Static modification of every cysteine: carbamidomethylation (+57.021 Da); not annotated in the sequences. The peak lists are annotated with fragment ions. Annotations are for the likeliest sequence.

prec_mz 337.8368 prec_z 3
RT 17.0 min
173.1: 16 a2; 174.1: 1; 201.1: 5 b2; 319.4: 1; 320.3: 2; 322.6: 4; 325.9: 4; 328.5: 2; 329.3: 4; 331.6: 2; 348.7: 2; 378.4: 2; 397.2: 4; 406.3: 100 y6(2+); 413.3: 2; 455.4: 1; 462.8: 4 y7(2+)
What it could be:
- SIDR[+10.0083]DTER[+10.0083] - 0.70
Observed mass: 1010.489 Da

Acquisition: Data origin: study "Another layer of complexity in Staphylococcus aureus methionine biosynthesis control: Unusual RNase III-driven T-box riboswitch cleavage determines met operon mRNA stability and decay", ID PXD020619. The sample material stems from Staphylococcus aureus subsp. aureus str. Newman. For digestion, trypsin was used. The method of fragmentation was CID. Low-resolution MS/MS; allow 0.5 m/z on fragment masses.